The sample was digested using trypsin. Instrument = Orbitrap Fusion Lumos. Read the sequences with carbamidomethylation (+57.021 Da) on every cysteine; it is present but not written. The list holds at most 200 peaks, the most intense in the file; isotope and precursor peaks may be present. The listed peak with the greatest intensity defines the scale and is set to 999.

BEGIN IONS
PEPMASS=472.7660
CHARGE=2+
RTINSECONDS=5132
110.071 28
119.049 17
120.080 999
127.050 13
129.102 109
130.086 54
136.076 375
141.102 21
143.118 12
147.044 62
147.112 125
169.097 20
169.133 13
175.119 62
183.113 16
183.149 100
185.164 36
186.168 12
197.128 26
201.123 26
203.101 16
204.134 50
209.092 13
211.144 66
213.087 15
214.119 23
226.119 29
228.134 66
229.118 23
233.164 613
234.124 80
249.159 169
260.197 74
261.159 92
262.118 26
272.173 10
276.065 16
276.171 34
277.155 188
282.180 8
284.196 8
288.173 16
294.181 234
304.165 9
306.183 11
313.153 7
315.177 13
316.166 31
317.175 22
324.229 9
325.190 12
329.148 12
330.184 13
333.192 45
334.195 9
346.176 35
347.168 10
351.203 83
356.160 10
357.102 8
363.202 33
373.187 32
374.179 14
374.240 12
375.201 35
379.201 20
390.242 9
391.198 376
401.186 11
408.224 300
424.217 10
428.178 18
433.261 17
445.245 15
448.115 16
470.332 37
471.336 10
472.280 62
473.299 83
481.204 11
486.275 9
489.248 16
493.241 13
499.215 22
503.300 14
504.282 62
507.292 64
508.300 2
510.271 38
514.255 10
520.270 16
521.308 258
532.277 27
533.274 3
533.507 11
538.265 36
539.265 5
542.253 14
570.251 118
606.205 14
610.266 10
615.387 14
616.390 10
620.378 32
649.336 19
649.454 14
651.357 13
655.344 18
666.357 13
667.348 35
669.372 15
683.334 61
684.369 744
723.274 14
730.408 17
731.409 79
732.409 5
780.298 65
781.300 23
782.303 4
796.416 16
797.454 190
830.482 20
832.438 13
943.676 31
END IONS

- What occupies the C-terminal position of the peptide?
  K, that is, lysine.

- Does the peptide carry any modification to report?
  No, none to report.

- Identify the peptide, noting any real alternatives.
  1. FLYLNFK	almost certain

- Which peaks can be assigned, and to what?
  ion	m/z
y1	147.112
y2	294.181
y3	408.224
y4	521.308
y5	684.369
y6	797.454
b2	261.159
y1-H2O	129.102
y1-NH3	130.086
y2-H2O	276.171
y2-NH3	277.155
y3-NH3	391.198
y4-H2O	503.300
y4-NH3	504.282
y5-NH3	667.348
a2	233.164
internal LN	228.134
internal NF-CO	234.124
internal NF	262.118
internal LNF	375.201
internal YLNF	538.265
imm(F)	120.080
imm(Y)	136.076
internal YLNF+i	539.265

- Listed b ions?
  b2.

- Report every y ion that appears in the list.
  y1, y2, y3, y4, y5 and y6.

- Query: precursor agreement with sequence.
  Taking 472.7656 as the calculated m/z, the error equals +0.7 ppm.